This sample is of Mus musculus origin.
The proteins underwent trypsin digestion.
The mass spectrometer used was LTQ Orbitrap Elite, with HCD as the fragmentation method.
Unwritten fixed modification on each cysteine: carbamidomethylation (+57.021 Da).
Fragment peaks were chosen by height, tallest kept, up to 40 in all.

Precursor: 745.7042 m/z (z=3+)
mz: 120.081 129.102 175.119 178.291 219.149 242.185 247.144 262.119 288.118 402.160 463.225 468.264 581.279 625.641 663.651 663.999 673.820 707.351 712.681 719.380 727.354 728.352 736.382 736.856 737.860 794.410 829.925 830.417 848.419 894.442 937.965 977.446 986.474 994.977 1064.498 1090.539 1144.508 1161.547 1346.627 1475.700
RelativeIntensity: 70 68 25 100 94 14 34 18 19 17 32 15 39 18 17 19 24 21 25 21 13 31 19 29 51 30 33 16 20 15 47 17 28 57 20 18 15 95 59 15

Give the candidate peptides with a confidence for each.
VFNSEALKGQPSEEQKNSSR
Match confidence: almost certain, 99%
Other candidates: none

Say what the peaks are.
1161.547 (y10); 219.149 (a2); 120.081 (imm(F)); 1346.627 (y12); 994.977 (y18++); 737.860 (y13++); 937.965 (y17++); 581.279 (y10++); 247.144 (b2); 829.925 (y15++); 463.225 (y4); 794.410 (y14++); 986.474 (y18-NH3++); 175.119 (y1); 712.681 (y19+++); 673.820 (y12++); 719.380 (y6); 1064.498 (y9); 848.419 (y7); 288.118 (internal SEA); 262.119 (internal FN); 625.641 (y17+++); 402.160 (internal NSEA); 830.417 (y7-H2O); 894.442 (y16++); 1144.508 (y10-NH3); 242.185 (internal LK)